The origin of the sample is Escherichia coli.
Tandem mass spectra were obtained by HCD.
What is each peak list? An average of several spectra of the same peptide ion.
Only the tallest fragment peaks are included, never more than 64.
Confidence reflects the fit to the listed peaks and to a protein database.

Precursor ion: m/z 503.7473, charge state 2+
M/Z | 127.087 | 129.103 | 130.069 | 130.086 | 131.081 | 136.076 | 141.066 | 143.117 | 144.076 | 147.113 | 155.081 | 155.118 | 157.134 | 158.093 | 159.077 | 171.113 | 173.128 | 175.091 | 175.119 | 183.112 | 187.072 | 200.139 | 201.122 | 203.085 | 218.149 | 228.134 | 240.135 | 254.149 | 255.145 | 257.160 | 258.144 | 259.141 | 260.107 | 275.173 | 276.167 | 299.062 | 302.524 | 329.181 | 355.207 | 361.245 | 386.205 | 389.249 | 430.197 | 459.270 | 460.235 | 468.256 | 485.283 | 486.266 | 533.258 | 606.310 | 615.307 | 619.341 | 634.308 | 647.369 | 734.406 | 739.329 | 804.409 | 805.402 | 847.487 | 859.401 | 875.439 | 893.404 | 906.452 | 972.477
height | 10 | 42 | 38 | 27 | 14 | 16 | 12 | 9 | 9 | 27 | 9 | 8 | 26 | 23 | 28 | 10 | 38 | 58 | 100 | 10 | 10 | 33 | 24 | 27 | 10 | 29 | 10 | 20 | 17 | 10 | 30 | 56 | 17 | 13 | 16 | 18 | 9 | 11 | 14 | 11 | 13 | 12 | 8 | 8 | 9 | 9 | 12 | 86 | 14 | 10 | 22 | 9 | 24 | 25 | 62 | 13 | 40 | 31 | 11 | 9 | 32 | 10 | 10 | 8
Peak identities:
* 147.113 = y_1+ +K
* 275.173 = y_2+ +Q
* 533.258 = y_4+ +EE
* 634.308 = y_5+ +T
* 804.409 = y_7+ +GL
* 875.439 = y_8+ +A
* 203.085 = b_2+ +MA
* 260.107 = b_3+ +G
* 129.103 = y_1-H2O+
* 130.086 = y_1-NH3+
* 257.160 = y_2-H2O+
* 258.144 = y_2-NH3+
* 386.205 = y_3-H2O+
* 175.091 = a_2+
* 805.402 = y_7+ isotope
Peptide matches:
* MAGLTEEQK [99%]
Modifications: none | Molecular formula: C41H71N11O16S | Intensity explained: 29% | Cleavages seen: 7 of 8 | Order taken from the database: none